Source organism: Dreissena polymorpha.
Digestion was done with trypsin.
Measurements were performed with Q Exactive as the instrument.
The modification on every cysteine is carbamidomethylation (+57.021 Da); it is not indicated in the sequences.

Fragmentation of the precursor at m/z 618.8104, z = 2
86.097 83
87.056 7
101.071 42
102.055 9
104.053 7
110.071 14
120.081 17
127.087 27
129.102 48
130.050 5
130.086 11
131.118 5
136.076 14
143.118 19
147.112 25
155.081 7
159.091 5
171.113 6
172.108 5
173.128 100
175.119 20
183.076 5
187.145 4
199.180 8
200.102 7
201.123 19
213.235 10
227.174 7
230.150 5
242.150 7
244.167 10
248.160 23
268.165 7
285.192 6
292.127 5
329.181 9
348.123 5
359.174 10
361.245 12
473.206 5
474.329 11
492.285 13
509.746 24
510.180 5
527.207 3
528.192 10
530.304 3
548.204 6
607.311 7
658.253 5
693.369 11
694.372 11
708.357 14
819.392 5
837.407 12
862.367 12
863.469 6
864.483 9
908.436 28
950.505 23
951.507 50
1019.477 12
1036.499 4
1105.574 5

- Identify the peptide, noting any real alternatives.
  SLQAETDMITK 99%

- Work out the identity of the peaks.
  * 86.097 = imm. L/I
* 101.071 = imm. Q
* 102.055 = imm. E
* 104.053 = imm. M
* 129.102 = y1-H2O
* 130.086 = y1-NH3
* 147.112 = y1
* 172.108 = int. QA-CO
* 173.128 = a2
* 200.102 = int. QA
* 201.123 = b2
* 230.150 = y2-H2O
* 242.150 = int. LQ
* 248.160 = y2
* 329.181 = b3
* 348.123 = int. TDM
* 361.245 = y3
* 492.285 = y4
* 509.746 = y9-H2O^2+
* 607.311 = y5
* 708.357 = y6
* 819.392 = y7-H2O
* 837.407 = y7
* 908.436 = y8
* 1019.477 = y9-NH3
* 1036.499 = y9

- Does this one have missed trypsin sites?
  No missed cleavages.